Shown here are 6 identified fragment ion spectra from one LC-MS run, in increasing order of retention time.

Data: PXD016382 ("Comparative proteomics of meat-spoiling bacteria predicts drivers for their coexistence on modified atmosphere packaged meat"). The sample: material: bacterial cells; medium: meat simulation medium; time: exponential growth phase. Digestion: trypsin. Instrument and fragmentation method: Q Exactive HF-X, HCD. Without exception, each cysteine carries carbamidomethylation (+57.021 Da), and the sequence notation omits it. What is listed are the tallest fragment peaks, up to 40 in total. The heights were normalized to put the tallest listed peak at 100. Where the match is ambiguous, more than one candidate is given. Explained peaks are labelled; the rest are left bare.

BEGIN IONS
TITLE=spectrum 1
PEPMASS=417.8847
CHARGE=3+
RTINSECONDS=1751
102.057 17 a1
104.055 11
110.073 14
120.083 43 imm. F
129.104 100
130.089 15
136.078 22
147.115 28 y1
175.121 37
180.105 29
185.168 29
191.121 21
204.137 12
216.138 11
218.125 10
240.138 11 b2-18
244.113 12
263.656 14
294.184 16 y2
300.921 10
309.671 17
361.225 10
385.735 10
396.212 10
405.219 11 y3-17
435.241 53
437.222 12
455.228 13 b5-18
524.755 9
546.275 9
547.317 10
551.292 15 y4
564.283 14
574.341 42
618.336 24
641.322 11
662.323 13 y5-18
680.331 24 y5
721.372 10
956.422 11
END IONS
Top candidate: EKGTGVEEQFK 90%

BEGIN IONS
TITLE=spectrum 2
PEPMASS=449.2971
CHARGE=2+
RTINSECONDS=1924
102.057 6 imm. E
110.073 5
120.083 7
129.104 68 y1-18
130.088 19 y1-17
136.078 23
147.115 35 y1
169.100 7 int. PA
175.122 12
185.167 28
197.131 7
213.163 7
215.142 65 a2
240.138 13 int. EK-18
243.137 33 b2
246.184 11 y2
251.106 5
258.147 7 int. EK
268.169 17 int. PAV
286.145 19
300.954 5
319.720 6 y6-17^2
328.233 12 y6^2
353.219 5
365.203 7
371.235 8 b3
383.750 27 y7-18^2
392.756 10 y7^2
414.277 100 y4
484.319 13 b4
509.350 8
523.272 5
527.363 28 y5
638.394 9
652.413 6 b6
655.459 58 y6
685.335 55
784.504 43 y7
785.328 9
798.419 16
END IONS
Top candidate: IEKIPAVK 99%

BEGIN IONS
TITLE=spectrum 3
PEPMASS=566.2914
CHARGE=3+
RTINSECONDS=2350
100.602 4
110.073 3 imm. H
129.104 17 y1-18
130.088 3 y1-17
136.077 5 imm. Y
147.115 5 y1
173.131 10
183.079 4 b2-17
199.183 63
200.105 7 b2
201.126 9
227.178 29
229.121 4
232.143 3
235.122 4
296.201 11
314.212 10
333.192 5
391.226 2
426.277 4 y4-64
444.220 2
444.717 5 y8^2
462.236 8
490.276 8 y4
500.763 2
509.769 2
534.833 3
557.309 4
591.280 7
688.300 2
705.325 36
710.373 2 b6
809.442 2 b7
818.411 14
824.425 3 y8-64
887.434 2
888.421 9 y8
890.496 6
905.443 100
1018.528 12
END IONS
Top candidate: AQLPHYVPADDPM(ox)VK 90%
Looks chimeric with: ILSINEETGR, 2+, precursor 566.31. Ions: b2 227.178, y2 232.143, b3 314.212, y3 333.192, y4 462.236, y5 591.280, y6 705.325, y7 818.411, y8 905.443, y9 1018.528

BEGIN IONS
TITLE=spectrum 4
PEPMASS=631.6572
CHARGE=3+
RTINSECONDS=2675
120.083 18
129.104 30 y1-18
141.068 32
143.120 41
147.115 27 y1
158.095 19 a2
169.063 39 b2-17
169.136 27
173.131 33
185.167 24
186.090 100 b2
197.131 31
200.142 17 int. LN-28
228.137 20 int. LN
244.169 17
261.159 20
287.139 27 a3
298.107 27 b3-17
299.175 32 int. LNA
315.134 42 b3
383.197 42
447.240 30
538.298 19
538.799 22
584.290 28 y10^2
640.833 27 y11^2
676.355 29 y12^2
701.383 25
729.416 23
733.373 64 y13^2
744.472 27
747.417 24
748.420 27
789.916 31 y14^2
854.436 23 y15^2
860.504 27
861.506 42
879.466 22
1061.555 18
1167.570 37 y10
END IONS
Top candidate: ANELNALSTAEM(ox)VEKEK 90%

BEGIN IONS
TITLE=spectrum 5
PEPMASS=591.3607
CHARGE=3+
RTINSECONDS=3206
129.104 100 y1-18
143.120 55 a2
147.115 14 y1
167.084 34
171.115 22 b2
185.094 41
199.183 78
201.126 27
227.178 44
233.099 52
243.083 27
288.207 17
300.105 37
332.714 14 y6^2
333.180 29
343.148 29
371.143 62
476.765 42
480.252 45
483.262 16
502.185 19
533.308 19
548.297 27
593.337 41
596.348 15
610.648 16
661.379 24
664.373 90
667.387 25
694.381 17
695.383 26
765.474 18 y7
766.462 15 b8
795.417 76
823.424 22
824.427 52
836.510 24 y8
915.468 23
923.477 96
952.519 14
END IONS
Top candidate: AVPNGTIIAVATPLHIGK 90%
Looks chimeric with: EMGAMALFGEK, 2+, precursor 592.29. Ions: y3 333.180, y4 480.252, y5 593.337, y6 664.373, y7 795.417, y9 923.477

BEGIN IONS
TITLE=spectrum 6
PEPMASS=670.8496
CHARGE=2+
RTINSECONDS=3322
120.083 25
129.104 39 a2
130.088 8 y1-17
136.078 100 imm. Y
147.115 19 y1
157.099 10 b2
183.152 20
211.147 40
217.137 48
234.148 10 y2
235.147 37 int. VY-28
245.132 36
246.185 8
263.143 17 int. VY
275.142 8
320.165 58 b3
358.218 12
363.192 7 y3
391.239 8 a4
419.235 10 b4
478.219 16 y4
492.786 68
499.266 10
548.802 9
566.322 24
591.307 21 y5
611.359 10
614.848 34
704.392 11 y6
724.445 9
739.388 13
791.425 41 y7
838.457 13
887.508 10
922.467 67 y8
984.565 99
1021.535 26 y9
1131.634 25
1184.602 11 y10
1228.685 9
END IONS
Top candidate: GVYVMSILDESK 99%